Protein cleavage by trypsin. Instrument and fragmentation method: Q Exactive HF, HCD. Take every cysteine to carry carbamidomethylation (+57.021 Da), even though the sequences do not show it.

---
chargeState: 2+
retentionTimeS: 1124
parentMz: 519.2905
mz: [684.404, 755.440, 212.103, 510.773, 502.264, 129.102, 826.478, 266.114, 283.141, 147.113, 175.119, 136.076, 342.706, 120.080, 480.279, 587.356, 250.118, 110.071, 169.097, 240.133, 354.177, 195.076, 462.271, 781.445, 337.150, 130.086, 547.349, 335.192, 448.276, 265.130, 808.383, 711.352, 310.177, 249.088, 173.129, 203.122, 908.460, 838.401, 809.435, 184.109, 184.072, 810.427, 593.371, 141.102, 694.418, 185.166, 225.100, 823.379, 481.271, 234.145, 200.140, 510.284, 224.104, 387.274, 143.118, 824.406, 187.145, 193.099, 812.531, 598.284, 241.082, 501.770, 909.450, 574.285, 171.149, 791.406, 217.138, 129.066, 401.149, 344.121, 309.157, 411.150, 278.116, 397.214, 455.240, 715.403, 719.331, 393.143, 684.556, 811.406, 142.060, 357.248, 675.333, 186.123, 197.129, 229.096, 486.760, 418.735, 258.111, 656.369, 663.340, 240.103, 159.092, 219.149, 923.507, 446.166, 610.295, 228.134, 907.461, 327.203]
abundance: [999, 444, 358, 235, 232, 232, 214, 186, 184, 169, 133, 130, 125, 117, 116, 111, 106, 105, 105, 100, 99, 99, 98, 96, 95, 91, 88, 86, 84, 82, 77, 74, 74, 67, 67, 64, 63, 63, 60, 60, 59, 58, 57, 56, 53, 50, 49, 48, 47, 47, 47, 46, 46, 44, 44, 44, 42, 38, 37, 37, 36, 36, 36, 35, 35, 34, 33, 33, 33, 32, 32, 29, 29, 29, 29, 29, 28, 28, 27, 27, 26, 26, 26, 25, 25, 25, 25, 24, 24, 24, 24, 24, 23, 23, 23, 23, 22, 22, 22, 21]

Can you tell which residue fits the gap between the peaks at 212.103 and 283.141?
Measured gap 71.038 versus residue mass 71.037: a match to alanine (A).

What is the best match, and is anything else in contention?
NPAAPAEVLR, firm

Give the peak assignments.
141.102 -> internal-PA-CO; 169.097 -> internal-PA; 175.119 -> y1; 184.109 -> a2; 195.076 -> b2-NH3; 212.103 -> b2; 240.133 -> internal-PAA; 265.130 -> b3-H2O; 266.114 -> b3-NH3; 283.141 -> b3; 337.150 -> b4-NH3; 342.706 -> y6^2; 354.177 -> b4; 387.274 -> y3; 462.271 -> y9^2; 510.284 -> prec-H2O^2; 510.773 -> prec-NH3^2; 587.356 -> y5; 684.404 -> y6; 755.440 -> y7; 826.478 -> y8

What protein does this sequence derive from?
N-acetyltaurine hydrolase (SMAX5B_006389, A0A2U9BJ03), residues 217 to 226; it is shared, with other genes numbering 1.

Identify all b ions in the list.
b2, b3 and b4.

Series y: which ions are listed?
y1, y3, y5, y6, y7, y8 and y9.

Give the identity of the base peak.
m/z 684.404 = y6; the last 6 residues (PAEVLR), charge 1+.